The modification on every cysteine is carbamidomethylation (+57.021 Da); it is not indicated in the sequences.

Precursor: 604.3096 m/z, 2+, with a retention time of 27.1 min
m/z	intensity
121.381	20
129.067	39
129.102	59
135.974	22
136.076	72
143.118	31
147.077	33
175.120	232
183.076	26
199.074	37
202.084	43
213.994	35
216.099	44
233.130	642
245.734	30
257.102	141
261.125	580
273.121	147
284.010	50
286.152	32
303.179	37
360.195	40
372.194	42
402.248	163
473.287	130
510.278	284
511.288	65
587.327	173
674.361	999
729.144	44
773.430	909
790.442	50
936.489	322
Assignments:
m/z 136.076: Y immonium
m/z 147.077: a2+
m/z 175.120: y1+
m/z 202.084: int. SN
m/z 233.130: int. PY-CO
m/z 261.125: int. PY
m/z 273.121: int. SNA
m/z 286.152: y2-NH3+
m/z 303.179: y2+
m/z 360.195: int. PYV
m/z 402.248: y3+
m/z 473.287: y4+
m/z 587.327: y5+
m/z 674.361: y6+
m/z 773.430: y7+
m/z 936.489: y8+
Peptide matches:
* SSPYVSNAVQR - 99%
Modified residues: none
Chemical formula: C51H82N16O18
Precursor mass error: +4.4 ppm
Share of listed intensity explained: 82%
Bond coverage: 8 of 10
Neutral mass: 1206.605 Da
Residues the ladder does not order: S1-P3

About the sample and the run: Derived from Homo sapiens. Frag. method: HCD.